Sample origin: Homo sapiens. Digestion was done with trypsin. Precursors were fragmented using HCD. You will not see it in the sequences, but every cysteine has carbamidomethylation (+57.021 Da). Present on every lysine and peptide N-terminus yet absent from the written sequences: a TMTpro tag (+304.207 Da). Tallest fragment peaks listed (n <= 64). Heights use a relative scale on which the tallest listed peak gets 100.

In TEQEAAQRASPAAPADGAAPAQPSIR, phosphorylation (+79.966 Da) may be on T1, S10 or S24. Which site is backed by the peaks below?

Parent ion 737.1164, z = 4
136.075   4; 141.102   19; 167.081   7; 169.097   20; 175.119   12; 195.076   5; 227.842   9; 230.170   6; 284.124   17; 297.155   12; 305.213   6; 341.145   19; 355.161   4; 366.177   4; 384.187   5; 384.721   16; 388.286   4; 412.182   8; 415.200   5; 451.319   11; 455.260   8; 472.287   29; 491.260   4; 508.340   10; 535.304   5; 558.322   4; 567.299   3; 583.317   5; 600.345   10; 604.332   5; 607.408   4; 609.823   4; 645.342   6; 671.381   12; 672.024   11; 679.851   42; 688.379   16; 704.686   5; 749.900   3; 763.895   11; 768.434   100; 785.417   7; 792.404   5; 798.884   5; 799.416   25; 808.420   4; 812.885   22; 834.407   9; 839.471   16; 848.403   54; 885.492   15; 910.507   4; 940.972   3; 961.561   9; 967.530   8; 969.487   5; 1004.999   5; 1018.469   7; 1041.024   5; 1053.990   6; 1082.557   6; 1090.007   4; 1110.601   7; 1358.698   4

Assigned site S10: TEQEAAQRAS(ph)PAAPADGAAPAQPSIR. The evidence from b2 at 535.304, b8^2 at 609.823 and b4 at 792.404 fits S10 and not T1. Looking at y4 at 472.287, y7 at 768.434 and b12^2 at 812.885, the match is with S10, not with S24.

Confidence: 0.99
Marked peaks: 141.102 = int(PA-CO), 169.097 = int(PA), 175.119 = y1, 284.124 = int(PAD), 297.155 = int(PAQ), 305.213 = tag ion, 341.145 = int(PADG), 355.161 = int(APAD), 384.187 = int(AQPS), 384.721 = y7^2, 412.182 = int(PADGA), 455.260 = y4-NH3, 472.287 = y4, 535.304 = b2, 583.317 = y5-NH3, 600.345 = y5, 609.823 = b8^2, 645.342 = b9^2, 671.381 = y6, 679.851 = b10-H3PO4^2, 763.895 = b12-H3PO4^2, 768.434 = y7, 792.404 = b4, 799.416 = b13-H3PO4^2, 812.885 = b12^2, 839.471 = y8, 848.403 = b13^2, 910.507 = y9, 940.972 = b16-H3PO4^2, 967.530 = y10, 969.487 = b17-H3PO4^2, 1004.999 = b18-H3PO4^2, 1018.469 = b17^2, 1053.990 = b18^2, 1082.557 = y11, 1358.698 = b10-H3PO4